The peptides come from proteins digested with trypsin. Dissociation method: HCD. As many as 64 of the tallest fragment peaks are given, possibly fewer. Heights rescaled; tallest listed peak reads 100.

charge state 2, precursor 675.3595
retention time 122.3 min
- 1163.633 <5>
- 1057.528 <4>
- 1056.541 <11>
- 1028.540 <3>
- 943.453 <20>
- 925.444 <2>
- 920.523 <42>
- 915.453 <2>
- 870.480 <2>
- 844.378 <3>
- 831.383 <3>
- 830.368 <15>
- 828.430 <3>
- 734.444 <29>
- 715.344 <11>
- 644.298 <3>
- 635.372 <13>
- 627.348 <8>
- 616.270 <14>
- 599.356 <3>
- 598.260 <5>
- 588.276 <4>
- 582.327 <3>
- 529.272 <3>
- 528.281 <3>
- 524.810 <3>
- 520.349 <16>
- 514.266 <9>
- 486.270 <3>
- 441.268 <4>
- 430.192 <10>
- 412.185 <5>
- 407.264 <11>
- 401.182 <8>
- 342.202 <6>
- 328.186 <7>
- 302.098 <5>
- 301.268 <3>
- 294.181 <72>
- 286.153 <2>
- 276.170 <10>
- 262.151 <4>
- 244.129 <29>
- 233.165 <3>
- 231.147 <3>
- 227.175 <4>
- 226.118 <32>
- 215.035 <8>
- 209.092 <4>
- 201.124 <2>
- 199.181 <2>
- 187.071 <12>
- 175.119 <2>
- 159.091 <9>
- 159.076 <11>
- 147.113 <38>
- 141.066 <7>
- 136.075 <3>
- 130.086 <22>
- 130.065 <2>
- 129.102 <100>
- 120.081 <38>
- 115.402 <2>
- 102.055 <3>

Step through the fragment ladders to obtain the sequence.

The precursor, m/z 675.3595 with charge state 2+, has neutral mass 1348.704 Da.

For the y series, read from the C-terminus and start from water plus a proton (19.018):
y1 147.113: +128.095 = K
y2 294.181: +147.068 = F
y3 407.264: +113.083 = L/I
y4 520.349: +113.085 = L/I
y5 635.372: +115.023 = D
y6 734.444: +99.072 = V
y7 920.523: +186.079 = W
y9 1163.633: +243.110 = possibly D + K, or G + W (order not shown)
Subtracting the last y ion from MH+: 186.08 = possibly W, or A + D, or E + G (order not shown)

Reading from the N-terminal end, the b series starts at a proton (1.007):
b 187.071: +186.064 = possibly W, or A + D, or E + G (order not shown)
b 302.098: +115.027 = D
b 430.192: +128.094 = K
b 616.270: +186.078 = W
b 715.344: +99.074 = V
b 830.368: +115.024 = D
b 943.453: +113.085 = L/I
b 1056.541: +113.088 = L/I
Gap from the last b ion to MH+ - H2O: 275.16 = possibly F + K (order not shown)

Result: {186.064}DKWVDLLFK, incomplete where a mass is shown. L stands for leucine or isoleucine, which have the same mass.

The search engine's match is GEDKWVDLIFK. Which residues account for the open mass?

GE accounts for the 186.064 gap (calc. 186.064).
The peptide's calculated mass is 1348.703 Da.

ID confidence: 99%
Fragment ions:
mz,ion
102.06,imm. E
120.08,imm. F
129.10,y1-H2O
130.09,y1-NH3
147.11,y1
159.08,a2
159.09,imm. W
187.07,b2
199.18,LI-CO internal
227.18,LI internal
244.13,DK internal
276.17,y2-H2O
286.15,WV internal
294.18,y2
302.10,b3
328.19,VDL internal
342.20,DLI internal
401.18,WVD internal
407.26,y3
412.19,b4-H2O
430.19,b4
441.27,VDLI internal
514.27,WVDL internal
520.35,y4
524.81,y8++
582.33,y9++
588.28,a5
598.26,b5-H2O
616.27,b5
635.37,y5
715.34,b6
734.44,y6
830.37,b7
915.45,a8
920.52,y7
925.44,b8-H2O
943.45,b8
1028.54,a9
1056.54,b9
1163.63,y9